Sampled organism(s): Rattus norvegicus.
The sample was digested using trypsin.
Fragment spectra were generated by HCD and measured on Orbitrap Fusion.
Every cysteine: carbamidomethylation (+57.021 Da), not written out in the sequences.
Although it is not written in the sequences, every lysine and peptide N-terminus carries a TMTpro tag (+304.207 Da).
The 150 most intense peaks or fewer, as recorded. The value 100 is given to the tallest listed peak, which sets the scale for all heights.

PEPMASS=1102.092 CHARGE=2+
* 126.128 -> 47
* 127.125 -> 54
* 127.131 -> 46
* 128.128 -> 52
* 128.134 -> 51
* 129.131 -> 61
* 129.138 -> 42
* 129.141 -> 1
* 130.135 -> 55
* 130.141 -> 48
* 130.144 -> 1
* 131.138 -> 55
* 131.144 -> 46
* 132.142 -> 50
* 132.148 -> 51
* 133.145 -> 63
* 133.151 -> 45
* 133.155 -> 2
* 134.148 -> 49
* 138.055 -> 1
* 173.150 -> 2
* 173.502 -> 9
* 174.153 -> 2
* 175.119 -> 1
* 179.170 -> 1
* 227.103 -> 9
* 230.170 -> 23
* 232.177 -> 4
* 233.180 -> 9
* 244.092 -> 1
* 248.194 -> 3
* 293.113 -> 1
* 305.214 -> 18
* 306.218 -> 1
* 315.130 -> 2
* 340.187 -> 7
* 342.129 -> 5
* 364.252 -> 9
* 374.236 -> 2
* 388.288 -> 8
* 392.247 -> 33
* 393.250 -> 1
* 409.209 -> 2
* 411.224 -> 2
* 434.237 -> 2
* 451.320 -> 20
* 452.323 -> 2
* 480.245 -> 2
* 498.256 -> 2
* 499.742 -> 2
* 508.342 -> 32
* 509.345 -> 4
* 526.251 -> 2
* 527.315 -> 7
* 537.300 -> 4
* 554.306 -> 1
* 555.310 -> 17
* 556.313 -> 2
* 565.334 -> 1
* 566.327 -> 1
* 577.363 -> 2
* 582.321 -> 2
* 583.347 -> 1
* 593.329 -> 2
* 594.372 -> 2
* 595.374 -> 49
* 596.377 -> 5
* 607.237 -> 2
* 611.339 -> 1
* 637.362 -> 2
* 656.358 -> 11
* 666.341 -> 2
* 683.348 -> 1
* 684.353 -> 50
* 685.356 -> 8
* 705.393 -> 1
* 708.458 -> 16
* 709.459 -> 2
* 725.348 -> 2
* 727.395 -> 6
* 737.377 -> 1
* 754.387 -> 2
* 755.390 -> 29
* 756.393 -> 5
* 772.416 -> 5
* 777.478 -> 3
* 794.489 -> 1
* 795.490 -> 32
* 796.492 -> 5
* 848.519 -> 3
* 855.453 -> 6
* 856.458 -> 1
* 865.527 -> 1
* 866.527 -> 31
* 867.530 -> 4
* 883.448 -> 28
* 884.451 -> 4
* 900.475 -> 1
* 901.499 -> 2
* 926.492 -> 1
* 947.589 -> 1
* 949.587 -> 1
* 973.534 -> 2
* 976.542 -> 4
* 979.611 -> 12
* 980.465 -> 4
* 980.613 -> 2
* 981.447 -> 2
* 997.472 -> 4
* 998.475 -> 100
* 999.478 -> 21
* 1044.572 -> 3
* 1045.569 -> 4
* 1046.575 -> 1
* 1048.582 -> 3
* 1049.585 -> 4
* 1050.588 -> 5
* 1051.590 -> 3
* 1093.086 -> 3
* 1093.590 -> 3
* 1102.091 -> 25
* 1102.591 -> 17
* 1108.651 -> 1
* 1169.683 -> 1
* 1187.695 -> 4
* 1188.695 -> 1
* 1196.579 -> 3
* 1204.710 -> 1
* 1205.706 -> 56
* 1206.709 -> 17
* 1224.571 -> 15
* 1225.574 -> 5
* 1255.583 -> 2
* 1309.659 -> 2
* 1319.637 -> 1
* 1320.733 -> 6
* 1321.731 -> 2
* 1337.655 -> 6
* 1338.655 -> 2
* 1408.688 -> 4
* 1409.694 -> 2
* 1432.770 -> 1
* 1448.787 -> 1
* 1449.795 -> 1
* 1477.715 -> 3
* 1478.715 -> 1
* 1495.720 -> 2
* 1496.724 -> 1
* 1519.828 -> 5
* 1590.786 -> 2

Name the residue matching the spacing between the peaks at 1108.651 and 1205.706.
Taking the difference yields 97.055, in agreement with proline (P), residue mass 97.053.

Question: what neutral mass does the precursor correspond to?
2202.169 Da, the result of (m/z minus 1.00728) times 2.

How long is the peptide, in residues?
15 residues.

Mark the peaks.
126.128 -> tag reporter | 127.125 -> tag reporter | 127.131 -> tag reporter | 128.128 -> tag reporter | 128.134 -> tag reporter | 129.131 -> tag reporter | 129.138 -> tag reporter | 129.141 -> tag reporter | 130.135 -> tag reporter | 130.141 -> tag reporter | 130.144 -> tag reporter | 131.138 -> tag reporter | 131.144 -> tag reporter | 132.142 -> tag reporter | 132.148 -> tag reporter | 133.145 -> tag reporter | 133.151 -> tag reporter | 133.155 -> tag reporter | 134.148 -> tag reporter | 227.103 -> internal PE | 244.092 -> internal QD | 293.113 -> internal YE | 305.214 -> whole tag | 306.218 -> whole tag M+1 | 315.130 -> internal AQD | 340.187 -> internal PEI | 342.129 -> internal DPE | 364.252 -> a1 | 392.247 -> b1 | 393.250 -> b1 M+1 | 411.224 -> internal PEIA | 451.320 -> y1 | 452.323 -> y1 M+1 | 498.256 -> internal PEIAS | 508.342 -> y2 | 509.345 -> y2 M+1 | 527.315 -> a2 | 537.300 -> b2-18 | 555.310 -> b2 | 556.313 -> b2 M+1 | 577.363 -> y3-18 | 595.374 -> y3 | 596.377 -> y3 M+1 | 611.339 -> internal PEIASL | 656.358 -> a3 | 666.341 -> b3-18 | 684.353 -> b3 | 685.356 -> b3 M+1 | 708.458 -> y4 | 709.459 -> y4 M+1 | 727.395 -> a4 | 737.377 -> b4-18 | 755.390 -> b4 | 756.393 -> b4 M+1 | 777.478 -> y5-18 | 795.490 -> y5 | 796.492 -> y5 M+1 | 848.519 -> y6-18 | 855.453 -> a5 | 856.458 -> a5 M+1 | 866.527 -> y6 | 867.530 -> y6 M+1 | 883.448 -> b5 | 884.451 -> b5 M+1 | 979.611 -> y7 | 980.465 -> b6-18 | 980.613 -> y7 M+1 | 981.447 -> b6-17 | 998.475 -> b6 | 999.478 -> b6 M+1 | 1093.086 -> parent-18^2+ | 1093.590 -> parent-18^2+ M+1 | 1102.091 -> parent^2+ | 1102.591 -> parent^2+ M+1 | 1108.651 -> y8 | 1187.695 -> y9-18 | 1188.695 -> y9-18 M+1 | 1196.579 -> a8 | 1205.706 -> y9 | 1206.709 -> y9 M+1 | 1224.571 -> b8 | 1225.574 -> b8 M+1 | 1309.659 -> a9 | 1319.637 -> b9-18 | 1320.733 -> y10 | 1321.731 -> y10 M+1 | 1337.655 -> b9 | 1338.655 -> b9 M+1 | 1408.688 -> b10 | 1409.694 -> b10 M+1 | 1448.787 -> y11 | 1449.795 -> y11 M+1 | 1477.715 -> b11-18 | 1478.715 -> b11-18 M+1 | 1495.720 -> b11 | 1496.724 -> b11 M+1 | 1519.828 -> y12 | 1590.786 -> b12-18

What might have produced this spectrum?
SYEAQDPEIASLSGK (confidence 99%)

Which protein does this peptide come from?
Protein C10 (Grcc10, A6ILJ7), residues 87 to 101 (not unique: other genes encoding it, 1).

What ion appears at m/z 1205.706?
The ion at m/z 1205.706 is y9, corresponding to the last 9 residues (PEIASLSGK), charge 1+.